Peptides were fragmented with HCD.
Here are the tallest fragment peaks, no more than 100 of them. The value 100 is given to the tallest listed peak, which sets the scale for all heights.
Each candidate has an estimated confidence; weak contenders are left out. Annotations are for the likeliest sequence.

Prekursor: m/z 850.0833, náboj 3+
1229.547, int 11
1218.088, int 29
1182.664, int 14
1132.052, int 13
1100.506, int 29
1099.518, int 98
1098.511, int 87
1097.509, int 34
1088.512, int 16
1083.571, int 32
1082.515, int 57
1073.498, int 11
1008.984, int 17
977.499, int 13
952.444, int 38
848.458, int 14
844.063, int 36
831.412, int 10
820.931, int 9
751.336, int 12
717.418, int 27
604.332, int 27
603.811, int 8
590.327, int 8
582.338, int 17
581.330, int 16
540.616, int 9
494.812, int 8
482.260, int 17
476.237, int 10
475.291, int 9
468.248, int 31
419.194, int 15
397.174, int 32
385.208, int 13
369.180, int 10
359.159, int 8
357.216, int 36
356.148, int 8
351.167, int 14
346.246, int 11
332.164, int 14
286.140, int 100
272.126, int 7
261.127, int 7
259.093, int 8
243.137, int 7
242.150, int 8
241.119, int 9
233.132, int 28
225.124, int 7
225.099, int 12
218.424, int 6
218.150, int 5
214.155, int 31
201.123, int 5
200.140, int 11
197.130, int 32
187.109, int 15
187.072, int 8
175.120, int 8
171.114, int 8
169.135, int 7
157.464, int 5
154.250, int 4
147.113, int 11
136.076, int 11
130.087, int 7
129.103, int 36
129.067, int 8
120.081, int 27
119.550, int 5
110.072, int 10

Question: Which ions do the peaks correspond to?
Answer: 147.113 is y1; 346.246 is y3; 475.291 is y4; 604.332 is y5; 717.418 is y6; 848.458 is y7; 977.499 is y8; 603.811 is y10²⁺; 952.444 is y16²⁺; 1008.984 is y17²⁺; 1082.515 is y18²⁺; 1132.052 is y19²⁺; 1218.088 is y21²⁺; 171.114 is b2; 286.140 is b3; 385.208 is b4; 129.103 is y1-H2O; 130.087 is y1-NH3; 357.216 is a4; 272.126 is GDV internal; 359.159 is ETQ internal; 419.194 is GDVF internal; 110.072 is Imm-H; 120.081 is Imm-F

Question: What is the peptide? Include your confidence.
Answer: IGDVFISHSQEETQEMLEEAKK
Estimated confidence: 0.98

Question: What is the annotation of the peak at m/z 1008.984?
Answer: The peak at m/z 1008.984 is y17²⁺: the last 17 residues (ISHSQEETQEMLEEAKK), charge 2+.

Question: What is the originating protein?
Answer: Prefoldin subunit 4 (PFDN4, Q9NQP4), residues 71 to 92.

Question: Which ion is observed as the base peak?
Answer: Ion b3 is the peak at m/z 286.140: the first 3 residues (IGD), charge 1+.